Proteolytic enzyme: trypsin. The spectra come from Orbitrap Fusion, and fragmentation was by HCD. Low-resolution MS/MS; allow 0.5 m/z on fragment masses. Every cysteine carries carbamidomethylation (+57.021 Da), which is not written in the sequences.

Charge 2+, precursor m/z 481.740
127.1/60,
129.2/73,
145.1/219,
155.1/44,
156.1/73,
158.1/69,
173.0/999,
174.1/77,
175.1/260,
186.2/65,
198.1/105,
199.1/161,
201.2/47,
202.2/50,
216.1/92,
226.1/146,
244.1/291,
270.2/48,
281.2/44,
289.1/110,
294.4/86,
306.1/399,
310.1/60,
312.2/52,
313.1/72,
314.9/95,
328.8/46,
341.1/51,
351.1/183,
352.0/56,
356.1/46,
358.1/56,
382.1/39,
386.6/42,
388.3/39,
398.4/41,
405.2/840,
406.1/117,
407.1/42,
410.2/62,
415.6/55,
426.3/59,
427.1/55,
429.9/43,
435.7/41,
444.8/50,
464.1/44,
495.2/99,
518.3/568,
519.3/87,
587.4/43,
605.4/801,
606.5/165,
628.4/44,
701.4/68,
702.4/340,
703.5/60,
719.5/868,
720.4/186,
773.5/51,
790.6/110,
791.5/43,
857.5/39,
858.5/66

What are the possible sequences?
DGANSLVMR
ID confidence: very strong
Other candidates: -

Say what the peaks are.
b_2 = 173.0, y_6 = 719.5, y_3 = 405.2, y_5 = 605.4, y_4 = 518.3, y_2 = 306.1, y_6-17 = 702.4, b_3 = 244.1, y_1 = 175.1, a_2 = 145.1, y_6 iso1 = 720.4, y_5 iso1 = 606.5, b_3-18 = 226.1, y_3 iso1 = 406.1, y_2-17 = 289.1, y_7 = 790.6, a_3 = 216.1, y_4 iso1 = 519.3, y_5-18^2+ = 294.4, y_1-17 = 158.1, y_6-18 = 701.4, y_6-17 iso1 = 703.5, b_4 = 358.1, b_4-17 = 341.1, b_2-18 = 155.1, y_7 iso1 = 791.5, y_5-18 = 587.4

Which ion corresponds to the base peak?
m/z 173.0 is labelled b_2, which refers to the first 2 residues (DG), charge 1+.